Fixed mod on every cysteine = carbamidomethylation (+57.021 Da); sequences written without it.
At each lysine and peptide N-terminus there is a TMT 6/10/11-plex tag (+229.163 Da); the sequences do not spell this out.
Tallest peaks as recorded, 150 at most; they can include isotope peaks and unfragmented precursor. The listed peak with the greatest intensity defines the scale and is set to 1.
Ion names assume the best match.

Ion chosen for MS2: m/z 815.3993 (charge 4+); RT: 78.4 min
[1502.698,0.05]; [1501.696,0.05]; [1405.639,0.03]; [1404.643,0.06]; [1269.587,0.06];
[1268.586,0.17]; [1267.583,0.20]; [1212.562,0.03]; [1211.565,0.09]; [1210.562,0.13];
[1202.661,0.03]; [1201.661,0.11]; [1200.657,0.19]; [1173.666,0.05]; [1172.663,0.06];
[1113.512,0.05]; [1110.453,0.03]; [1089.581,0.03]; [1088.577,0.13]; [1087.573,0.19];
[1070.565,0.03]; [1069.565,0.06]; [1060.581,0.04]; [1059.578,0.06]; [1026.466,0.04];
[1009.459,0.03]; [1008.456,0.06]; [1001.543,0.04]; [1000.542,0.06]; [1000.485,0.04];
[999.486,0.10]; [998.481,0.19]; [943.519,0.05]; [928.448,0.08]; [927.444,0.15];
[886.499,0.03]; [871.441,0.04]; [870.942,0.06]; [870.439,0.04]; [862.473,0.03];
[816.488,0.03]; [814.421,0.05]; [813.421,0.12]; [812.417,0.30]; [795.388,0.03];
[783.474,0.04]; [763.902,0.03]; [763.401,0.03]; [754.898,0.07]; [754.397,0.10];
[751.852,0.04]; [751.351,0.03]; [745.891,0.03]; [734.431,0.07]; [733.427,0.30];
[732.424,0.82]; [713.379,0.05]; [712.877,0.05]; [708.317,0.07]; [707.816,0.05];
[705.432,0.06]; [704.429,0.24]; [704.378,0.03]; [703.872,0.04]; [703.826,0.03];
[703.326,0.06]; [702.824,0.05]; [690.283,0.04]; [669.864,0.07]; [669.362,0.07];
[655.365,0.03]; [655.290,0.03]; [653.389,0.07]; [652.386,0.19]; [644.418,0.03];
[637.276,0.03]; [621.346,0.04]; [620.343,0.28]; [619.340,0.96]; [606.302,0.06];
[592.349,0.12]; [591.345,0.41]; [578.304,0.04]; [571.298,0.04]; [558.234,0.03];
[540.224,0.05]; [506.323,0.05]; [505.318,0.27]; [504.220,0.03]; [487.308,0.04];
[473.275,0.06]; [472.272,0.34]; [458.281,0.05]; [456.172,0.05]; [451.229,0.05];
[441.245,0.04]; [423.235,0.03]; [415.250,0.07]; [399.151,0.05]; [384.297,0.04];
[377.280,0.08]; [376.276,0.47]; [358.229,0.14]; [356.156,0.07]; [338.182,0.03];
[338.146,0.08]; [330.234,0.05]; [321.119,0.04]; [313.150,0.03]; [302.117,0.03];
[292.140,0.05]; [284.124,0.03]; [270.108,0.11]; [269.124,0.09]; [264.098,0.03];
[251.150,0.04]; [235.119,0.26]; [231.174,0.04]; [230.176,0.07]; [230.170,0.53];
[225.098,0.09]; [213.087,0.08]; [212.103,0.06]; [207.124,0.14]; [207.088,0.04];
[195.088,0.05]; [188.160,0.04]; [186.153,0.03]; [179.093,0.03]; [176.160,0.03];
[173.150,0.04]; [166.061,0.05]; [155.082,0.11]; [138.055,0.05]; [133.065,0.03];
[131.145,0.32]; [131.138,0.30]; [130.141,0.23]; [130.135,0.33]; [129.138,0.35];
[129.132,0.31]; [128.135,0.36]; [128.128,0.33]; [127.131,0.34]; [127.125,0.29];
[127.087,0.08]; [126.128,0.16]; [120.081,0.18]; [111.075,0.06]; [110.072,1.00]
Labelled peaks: 110.072 imm(H); 111.075 imm(H) 13C; 120.081 imm(F); 126.128 tag reporter; 127.087 int PG-CO; 127.125 tag reporter; 127.131 tag reporter; 128.128 tag reporter; 128.135 tag reporter; 129.132 tag reporter; 129.138 tag reporter; 130.135 tag reporter; 130.141 tag reporter; 131.138 tag reporter; 131.145 tag reporter; 155.082 int PG; 195.088 int HG; 207.088 int HS-H2O; 207.124 int PH-CO; 212.103 int PGG; 213.087 int PD; 225.098 int HS; 230.170 cleaved tag; 231.174 cleaved tag 13C; 235.119 int PH; 251.150 int LH; 269.124 int PGGG; 270.108 int GPD; 284.124 int PDA; 292.140 int PHG; 330.234 a1; 338.182 int SLH; 356.156 int PGGGS; 358.229 b1; 376.276 y1; 377.280 y1 13C; 399.151 int PDAD; 415.250 b2; 472.272 b3; 473.275 b3 13C; 487.308 y2-H2O; 504.220 int PHGPD; 505.318 y2; 506.323 y2 13C; 591.345 a4; 592.349 a4 13C; 619.340 b4; 620.343 b4 13C; 621.346 b4 13C2; 652.386 y3; 653.389 y3 13C; 669.362 b12 2+; 669.864 b12 2+ 13C; 702.824 y10 2+; 703.326 y10 2+ 13C; 703.826 y10 2+ 13C2; 703.872 b13-H2O 2+; 704.378 b13-H2O 2+ 13C; 704.429 a5; 705.432 a5 13C; 712.877 b13 2+; 713.379 b13 2+ 13C; 732.424 b5; 733.427 b5 13C; 734.431 b5 13C2; 751.351 y11 2+; 751.852 y11 2+ 13C; 754.397 b14-H2O 2+; 754.898 b14-H2O 2+ 13C; 763.401 b14 2+; 763.902 b14 2+ 13C; 795.388 y4-NH3; 812.417 y4; 813.421 y4 13C; 814.421 y4 13C2; 870.439 b16-H2O 2+; 870.942 b16-H2O 2+ 13C; 871.441 b16-H2O 2+ 13C2; 886.499 b7; 927.444 y5; 928.448 y5 13C; 943.519 b8; 998.481 y6; 999.486 y6 13C; 1000.485 y6 13C2; 1000.542 b9; 1001.543 b9 13C; 1059.578 a10; 1060.581 a10 13C; 1069.565 b10-H2O; 1070.565 b10-H2O 13C; 1087.573 b10; 1088.577 b10 13C; 1089.581 b10 13C2; 1113.512 y7; 1172.663 a11; 1173.666 a11 13C; 1200.657 b11; 1201.661 b11 13C; 1202.661 b11 13C2; 1210.562 y8; 1211.565 y8 13C; 1212.562 y8 13C2; 1267.583 y9; 1268.586 y9 13C; 1269.587 y9 13C2; 1404.643 y10; 1405.639 y10 13C; 1501.696 y11; 1502.698 y11 13C
Sequence: QGGFLPGGGSLHSTMTPHGPDADCFEK
Chance of being right: 99%
Theoretical neutral mass: 3257.5640 Da; Precursor error: +1.3 ppm; Share of listed intensity explained: 91%; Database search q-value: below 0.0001; Taxon: Homo sapiens; Measured neutral mass: 3257.568 Da

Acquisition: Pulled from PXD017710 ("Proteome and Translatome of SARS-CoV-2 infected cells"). The sample originates from Homo sapiens. Conditions of this sample: run type: fraction series; material: cells; fraction: 7. Digestion: trypsin. How were the spectra acquired? On Q Exactive HF, using HCD.